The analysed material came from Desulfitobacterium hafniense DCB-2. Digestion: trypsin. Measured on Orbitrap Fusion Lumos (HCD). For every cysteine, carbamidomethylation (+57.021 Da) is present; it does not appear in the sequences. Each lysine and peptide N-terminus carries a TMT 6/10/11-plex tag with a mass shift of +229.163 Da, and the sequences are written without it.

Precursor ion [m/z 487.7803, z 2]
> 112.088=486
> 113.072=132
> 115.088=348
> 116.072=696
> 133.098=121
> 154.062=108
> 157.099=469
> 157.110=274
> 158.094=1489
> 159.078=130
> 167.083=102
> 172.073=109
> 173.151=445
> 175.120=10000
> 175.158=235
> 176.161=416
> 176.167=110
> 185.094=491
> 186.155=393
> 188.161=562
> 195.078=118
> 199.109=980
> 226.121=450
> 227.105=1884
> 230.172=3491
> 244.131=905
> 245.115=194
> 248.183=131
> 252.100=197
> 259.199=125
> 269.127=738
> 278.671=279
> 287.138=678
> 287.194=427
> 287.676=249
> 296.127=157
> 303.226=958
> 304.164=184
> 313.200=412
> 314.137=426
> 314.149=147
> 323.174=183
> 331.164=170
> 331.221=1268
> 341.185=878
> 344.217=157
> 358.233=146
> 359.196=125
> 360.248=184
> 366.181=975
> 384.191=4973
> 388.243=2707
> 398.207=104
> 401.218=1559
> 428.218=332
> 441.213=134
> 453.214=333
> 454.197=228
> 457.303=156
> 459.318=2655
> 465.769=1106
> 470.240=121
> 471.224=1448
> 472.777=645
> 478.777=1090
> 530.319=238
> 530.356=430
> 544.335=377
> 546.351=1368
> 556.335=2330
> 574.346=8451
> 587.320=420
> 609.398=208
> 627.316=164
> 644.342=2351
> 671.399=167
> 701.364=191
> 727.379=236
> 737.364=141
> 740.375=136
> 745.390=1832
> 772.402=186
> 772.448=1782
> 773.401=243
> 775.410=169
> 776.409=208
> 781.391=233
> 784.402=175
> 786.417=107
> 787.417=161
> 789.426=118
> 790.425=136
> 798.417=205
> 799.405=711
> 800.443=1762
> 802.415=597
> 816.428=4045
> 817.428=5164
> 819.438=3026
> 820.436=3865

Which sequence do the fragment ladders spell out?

The 2+ precursor at m/z 487.7803 corresponds to a neutral mass of 973.546 Da.

y ladder, starting at 19.018 for water plus a proton, read from the C-terminus:
y1 175.120: +156.102 = R
y2 304.164: +129.044 = E
y3 401.218: +97.054 = P
y5 587.320: +186.102 = possibly S + V (order not shown)
y6 644.342: +57.022 = G
Remaining mass between the last y ion and MH+: 330.21 = T with the terminal +229.16

b series, read from the N-terminus, starting from a proton (1.007):
b1 331.221: +330.214 = T with the terminal +229.16
b2 388.243: +57.022 = G
b4 574.346: +186.103 = possibly S + V (order not shown)
b5 671.399: +97.053 = P
b6 800.443: +129.044 = E
From the last b ion up to MH+ less water: 156.10 = R

Putting the steps together: TG<186.103>PER. This is not a full sequence.

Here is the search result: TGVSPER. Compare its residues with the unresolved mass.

- VS: calculated 186.100, observed 186.103
Total: 973.540 Da calculated, 973.546 Da from the precursor.

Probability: 95%
Peak annotations: 175.12 y1 | 304.16 y2 | 401.22 y3 | 587.32 y5 | 644.34 y6 | 331.22 b1 | 388.24 b2 | 574.35 b4 | 671.40 b5 | 800.44 b6 | 157.11 y1-H2O | 158.09 y1-NH3 | 287.14 y2-NH3 | 384.19 y3-NH3 | 470.24 y4-H2O | 471.22 y4-NH3 | 627.32 y6-NH3 | 556.34 b4-H2O | 303.23 a1 | 360.25 a2 | 459.32 a3 | 546.35 a4 | 772.45 a6 | 478.78 parent-H2O++ | 157.10 internal GV | 167.08 internal SP-H2O | 185.09 internal SP | 199.11 internal PE-CO | 226.12 internal GVS-H2O | 227.11 internal PE | 244.13 internal GVS | 296.13 internal SPE-H2O | 314.14 internal SPE | 341.19 internal GVSP | 112.09 R-NH3 immonium | 230.17 tag ion